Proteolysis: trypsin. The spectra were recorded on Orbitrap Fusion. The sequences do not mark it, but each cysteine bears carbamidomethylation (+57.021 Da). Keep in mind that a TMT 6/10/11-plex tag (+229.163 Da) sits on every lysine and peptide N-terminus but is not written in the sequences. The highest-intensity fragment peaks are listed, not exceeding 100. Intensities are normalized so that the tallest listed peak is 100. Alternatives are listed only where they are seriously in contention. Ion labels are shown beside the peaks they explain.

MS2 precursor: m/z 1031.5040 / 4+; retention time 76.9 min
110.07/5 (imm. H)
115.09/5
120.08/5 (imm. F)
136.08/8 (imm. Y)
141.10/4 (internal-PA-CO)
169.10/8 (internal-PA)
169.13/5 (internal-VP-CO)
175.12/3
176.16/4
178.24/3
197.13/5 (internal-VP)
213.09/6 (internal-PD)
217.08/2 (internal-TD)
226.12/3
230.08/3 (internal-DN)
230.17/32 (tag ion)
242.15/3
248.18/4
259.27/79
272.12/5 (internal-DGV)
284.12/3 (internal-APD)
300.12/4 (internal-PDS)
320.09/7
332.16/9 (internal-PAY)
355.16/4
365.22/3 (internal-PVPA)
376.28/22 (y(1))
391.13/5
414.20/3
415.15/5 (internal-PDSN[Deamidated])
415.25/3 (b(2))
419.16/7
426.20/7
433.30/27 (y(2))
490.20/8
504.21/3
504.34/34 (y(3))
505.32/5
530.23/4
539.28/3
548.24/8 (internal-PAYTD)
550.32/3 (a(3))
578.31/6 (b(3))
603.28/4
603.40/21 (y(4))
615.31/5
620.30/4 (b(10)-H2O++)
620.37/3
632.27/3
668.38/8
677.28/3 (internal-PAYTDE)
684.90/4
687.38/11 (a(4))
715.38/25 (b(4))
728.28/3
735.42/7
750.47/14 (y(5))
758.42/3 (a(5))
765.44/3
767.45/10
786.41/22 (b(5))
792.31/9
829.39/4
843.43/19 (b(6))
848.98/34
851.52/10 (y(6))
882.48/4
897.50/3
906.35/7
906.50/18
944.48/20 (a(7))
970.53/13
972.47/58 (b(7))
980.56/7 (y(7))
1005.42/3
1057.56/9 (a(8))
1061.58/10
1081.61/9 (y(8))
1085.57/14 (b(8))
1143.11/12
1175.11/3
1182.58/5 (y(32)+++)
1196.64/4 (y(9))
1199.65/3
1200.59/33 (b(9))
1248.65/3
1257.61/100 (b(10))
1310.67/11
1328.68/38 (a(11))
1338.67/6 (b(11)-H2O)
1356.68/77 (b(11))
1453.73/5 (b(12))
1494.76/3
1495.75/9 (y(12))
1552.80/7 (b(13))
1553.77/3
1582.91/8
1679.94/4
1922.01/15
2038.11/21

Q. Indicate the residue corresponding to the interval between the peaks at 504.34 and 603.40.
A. That is a gap of 99.06, so it matches valine (V) (residue mass 99.07).

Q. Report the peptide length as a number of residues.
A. 35 residues.

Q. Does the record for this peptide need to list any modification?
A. The answer is yes: deamidation on N27.

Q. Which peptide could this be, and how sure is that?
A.
* GQYHAGEIDGVPVPAYTDEDNVAPDSN[Deamidated]TETFVAGK: 0.85
* GQYHAGEIDGVPVPAYTDEDNVAPDSNTETFVAGK via the M+1 peak: 0.10
Either deamidation, or the instrument picked a heavier isotope.

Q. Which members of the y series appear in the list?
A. y1, y2, y3, y4, y5, y6, y7, y8, y9, y12 and y32.

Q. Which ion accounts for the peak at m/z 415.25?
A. The annotation at m/z 415.25 is b(2), which stands for the first 2 residues (GQ), charge 1+.

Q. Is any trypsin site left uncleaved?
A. Zero.

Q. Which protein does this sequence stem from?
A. Glucose-6-phosphate 1-dehydrogenase (zwf, P54547), residues 288 to 322.